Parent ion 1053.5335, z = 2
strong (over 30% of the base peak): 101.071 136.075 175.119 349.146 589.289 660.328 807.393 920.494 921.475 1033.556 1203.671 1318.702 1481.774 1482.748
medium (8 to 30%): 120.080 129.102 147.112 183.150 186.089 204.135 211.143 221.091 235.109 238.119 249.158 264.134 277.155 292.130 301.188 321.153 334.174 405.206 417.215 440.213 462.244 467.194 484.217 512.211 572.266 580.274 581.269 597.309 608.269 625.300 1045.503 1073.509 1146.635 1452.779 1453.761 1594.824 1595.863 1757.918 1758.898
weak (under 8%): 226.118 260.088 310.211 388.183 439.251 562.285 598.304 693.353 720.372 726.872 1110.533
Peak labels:
ion	m/z
Imm-Q	101.07
Imm-F	120.08
Imm-Y	136.08
y1	175.12
b2	221.09
int. YL-CO	249.16
int. QY-CO	264.13
int. YL	277.16
int. QY	292.13
a3	321.15
b3	349.15
y3-NH3	388.18
y3	405.21
int. YLY	440.21
a4	484.22
b4	512.21
y5-NH3	572.27
y5	589.29
b5-NH3	608.27
b5	625.30
y6	660.33
y7	807.39
y8	920.49
y9	1033.56
b9	1073.51
y10	1146.64
y11	1203.67
y12	1318.70
y13	1481.77
y14	1594.82
y15	1757.92
Proposed sequence: YGQYLYDGLIIFAPSTER, 99%
PTMs: none
Mass error: +2.6 ppm
Matched intensity: 68%
Bond coverage: 14 of 17
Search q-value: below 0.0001
Order not shown by the fragments: Y1-G2, P14-S15, T16-E17

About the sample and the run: Species sampled: Arabidopsis thaliana. The sample: strain: Col-0; material: seedling nuclei; time: 15-day-old seedlings; medium: MS medium with 1% sucrose; extract: nuclear protein extract. The digesting enzyme was trypsin. The spectra were recorded on Q Exactive Plus.